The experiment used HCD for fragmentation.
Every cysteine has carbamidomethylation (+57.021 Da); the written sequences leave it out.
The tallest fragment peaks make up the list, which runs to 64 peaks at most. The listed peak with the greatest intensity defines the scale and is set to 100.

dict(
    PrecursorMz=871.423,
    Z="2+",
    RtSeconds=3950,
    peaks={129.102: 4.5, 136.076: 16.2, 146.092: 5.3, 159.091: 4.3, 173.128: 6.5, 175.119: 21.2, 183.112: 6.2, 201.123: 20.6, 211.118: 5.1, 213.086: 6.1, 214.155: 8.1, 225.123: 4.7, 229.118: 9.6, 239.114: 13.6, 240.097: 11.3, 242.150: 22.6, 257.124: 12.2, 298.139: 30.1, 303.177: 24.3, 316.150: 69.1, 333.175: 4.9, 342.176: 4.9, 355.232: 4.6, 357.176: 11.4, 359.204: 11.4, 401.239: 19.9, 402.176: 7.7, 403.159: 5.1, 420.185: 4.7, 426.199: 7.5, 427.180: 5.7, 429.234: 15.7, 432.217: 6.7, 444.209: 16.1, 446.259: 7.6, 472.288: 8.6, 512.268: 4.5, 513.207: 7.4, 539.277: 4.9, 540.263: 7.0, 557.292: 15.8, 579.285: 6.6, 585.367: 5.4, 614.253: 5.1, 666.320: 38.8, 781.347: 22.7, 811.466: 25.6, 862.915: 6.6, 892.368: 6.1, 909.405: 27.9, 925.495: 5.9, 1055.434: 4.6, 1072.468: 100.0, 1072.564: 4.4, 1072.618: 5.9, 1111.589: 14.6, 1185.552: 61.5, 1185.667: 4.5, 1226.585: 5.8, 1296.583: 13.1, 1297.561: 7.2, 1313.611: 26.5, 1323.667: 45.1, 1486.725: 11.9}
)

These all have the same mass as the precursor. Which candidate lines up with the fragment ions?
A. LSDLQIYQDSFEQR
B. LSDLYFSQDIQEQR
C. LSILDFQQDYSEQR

Candidate A: LSDLQIYQDSFEQR. The matched b and y ions number 14 for A, 7 for B and 4 for C.

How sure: 99%
Marked peaks: 175.12 y1, 303.18 y2, 432.22 y3, 579.29 y4, 666.32 y5, 781.35 y6, 909.41 y7, 1072.47 y8, 1185.55 y9, 1313.61 y10, 201.12 b2, 316.15 b3, 429.23 b4, 557.29 b5, 1055.43 y8-NH3, 1296.58 y10-NH3, 183.11 b2-H2O, 298.14 b3-H2O, 539.28 b5-H2O, 540.26 b5-NH3, 173.13 a2, 401.24 a4, 862.92 p-NH3(2+), 214.16 int LQ-CO, 229.12 int DL, 242.15 int LQ, 355.23 int LQI, 357.18 int DLQ, 444.21 int SDLQ, 136.08 Y immonium